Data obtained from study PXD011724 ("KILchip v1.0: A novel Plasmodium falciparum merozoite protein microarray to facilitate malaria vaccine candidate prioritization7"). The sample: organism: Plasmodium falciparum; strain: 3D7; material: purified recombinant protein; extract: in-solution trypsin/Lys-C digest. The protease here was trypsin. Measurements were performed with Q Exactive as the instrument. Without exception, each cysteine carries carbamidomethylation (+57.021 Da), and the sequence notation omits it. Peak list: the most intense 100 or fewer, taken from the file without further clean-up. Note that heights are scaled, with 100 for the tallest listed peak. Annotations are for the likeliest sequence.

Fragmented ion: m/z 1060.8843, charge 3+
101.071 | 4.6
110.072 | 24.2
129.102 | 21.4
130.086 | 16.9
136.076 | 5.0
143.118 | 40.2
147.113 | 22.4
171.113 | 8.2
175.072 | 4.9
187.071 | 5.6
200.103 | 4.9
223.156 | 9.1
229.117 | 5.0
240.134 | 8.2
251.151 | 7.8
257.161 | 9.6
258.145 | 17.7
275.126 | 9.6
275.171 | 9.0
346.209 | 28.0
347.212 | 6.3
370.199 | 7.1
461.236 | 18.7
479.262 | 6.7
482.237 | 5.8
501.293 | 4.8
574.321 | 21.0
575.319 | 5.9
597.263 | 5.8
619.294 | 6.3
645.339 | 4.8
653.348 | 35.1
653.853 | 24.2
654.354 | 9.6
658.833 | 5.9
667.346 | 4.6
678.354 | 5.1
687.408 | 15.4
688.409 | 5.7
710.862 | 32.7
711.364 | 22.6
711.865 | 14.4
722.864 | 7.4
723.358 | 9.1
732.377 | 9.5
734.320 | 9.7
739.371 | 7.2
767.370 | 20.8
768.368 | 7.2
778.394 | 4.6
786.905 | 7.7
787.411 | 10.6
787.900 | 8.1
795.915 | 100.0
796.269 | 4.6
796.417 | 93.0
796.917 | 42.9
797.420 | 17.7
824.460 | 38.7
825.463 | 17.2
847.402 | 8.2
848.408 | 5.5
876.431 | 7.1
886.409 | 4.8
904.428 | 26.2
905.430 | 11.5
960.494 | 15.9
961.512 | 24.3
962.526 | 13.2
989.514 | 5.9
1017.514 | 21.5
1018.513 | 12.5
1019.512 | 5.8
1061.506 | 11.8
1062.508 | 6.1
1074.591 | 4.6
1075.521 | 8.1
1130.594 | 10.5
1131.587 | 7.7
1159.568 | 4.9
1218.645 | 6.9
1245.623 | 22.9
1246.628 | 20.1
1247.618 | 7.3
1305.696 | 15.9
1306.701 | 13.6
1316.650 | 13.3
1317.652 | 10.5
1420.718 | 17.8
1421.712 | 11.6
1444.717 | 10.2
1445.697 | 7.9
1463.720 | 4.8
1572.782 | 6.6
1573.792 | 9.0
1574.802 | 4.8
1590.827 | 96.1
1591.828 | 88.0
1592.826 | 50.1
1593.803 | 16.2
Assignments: -
Best candidate: unknown
Neutral mass: 3179.631 Da